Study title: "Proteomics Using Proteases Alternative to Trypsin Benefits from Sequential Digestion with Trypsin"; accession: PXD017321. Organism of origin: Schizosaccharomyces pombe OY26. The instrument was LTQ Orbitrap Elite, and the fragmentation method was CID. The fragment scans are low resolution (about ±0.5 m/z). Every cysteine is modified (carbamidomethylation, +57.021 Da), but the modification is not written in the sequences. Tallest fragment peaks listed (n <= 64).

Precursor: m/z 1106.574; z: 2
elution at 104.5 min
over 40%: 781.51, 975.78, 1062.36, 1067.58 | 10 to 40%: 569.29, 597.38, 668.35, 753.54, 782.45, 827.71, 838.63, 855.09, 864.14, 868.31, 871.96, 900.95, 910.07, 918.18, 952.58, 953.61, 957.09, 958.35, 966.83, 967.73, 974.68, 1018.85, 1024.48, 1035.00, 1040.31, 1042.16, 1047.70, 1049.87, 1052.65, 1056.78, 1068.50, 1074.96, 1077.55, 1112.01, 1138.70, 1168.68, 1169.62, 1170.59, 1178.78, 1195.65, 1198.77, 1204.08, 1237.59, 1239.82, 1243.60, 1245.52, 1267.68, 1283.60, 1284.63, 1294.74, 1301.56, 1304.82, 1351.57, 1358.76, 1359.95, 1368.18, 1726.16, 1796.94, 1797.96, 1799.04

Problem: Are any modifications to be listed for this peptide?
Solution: No, none to report.

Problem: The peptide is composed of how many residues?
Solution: 19 residues in total.

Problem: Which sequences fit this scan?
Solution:
  DRLLVALGNDKYYNVTNPF, 0.99

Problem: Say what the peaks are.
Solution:
975.78,b17(2+)
1067.58,b10
781.51,b7
1195.65,b11
597.38,b5
1068.50,b10 isotope
668.35,b6
569.29,a5
782.45,b7 isotope
838.63,b8
753.54,a7
1358.76,b12
952.58,b9
1243.60,y10-NH3
1359.95,b12 isotope

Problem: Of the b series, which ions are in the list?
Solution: b5, b6, b7, b8, b9, b10, b11, b12 and b17.

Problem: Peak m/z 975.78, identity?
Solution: m/z 975.78 is b17(2+): the first 17 residues (DRLLVALGNDKYYNVTN), charge 2+.

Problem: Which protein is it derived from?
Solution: Ribonucleoside-diphosphate reductase small chain (suc22, P36603), residues 326 to 344.